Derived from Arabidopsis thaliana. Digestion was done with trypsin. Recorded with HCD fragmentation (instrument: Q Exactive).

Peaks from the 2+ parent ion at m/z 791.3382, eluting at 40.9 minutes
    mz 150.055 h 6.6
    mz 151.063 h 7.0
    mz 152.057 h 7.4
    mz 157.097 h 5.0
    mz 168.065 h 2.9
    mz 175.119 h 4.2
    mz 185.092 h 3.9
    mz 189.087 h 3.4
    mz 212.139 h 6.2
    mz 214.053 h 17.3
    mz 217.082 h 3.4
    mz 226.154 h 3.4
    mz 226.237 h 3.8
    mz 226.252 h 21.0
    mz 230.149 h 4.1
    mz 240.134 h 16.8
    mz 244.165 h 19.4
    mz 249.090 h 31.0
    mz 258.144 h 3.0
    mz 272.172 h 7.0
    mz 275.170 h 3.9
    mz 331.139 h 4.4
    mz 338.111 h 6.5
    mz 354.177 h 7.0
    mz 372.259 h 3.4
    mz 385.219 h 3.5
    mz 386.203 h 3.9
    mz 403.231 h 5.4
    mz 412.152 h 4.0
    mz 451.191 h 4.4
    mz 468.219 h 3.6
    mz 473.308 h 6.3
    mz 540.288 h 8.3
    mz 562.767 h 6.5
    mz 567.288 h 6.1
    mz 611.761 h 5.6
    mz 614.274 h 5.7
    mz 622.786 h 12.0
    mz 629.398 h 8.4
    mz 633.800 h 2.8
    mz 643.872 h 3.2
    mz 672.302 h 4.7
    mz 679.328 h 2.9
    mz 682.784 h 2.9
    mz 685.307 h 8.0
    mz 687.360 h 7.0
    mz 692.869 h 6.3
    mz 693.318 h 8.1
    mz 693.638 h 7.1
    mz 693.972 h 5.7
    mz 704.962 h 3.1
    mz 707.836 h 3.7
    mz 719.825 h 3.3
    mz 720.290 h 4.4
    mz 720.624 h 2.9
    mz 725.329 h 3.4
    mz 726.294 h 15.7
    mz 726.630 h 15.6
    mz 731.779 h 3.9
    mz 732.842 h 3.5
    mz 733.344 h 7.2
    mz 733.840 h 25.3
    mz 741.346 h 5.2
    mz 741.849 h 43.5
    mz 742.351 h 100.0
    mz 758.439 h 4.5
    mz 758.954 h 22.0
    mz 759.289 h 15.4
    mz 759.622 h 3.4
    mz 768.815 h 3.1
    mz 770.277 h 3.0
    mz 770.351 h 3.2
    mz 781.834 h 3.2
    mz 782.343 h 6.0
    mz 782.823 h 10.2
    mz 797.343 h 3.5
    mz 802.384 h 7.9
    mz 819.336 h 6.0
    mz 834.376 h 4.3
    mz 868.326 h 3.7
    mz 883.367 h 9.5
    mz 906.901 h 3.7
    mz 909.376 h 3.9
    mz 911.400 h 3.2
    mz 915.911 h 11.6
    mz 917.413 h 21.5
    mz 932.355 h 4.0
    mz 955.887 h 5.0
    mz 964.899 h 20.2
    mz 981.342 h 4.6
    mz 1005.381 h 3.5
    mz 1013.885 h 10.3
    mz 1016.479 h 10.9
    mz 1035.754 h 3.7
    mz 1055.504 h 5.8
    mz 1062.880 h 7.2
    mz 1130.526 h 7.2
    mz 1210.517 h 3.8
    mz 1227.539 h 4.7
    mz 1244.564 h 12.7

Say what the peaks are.
275.170 [y2 +QK], 403.231 [y3 +Q], 540.288 [y4 +H], 687.360 [y5 +F], 802.384 [y6 +D], 917.413 [y7 +D], 1016.479 [y8 +V], 1130.526 [y9 +N], 1244.564 [y10 +N], 622.786 [y10++], 679.328 [y11++ +L], 707.836 [y12++ +G], 338.111 [b3 +S(+79.97)GL], 258.144 [y2-NH3], 385.219 [y3-H2O], 386.203 [y3-NH3], 1227.539 [y10-NH3], 614.274 [y10-NH3++], 240.134 [b3-H3PO4], 354.177 [b4-H3PO4], 468.219 [b5-H3PO4], 567.288 [b6-H3PO4], 797.343 [b8-H3PO4], 742.351 [precursor-H3PO4++], 782.823 [precursor-NH3++]

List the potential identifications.
S(+79.97)GLNNVDDFHQQK
How sure: very high
Also possible: none found

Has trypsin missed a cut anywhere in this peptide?
Missed sites: 0.

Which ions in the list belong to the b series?
b3.

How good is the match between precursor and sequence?
Using the theoretical m/z of 791.3383, one obtains an error of -0.1 ppm.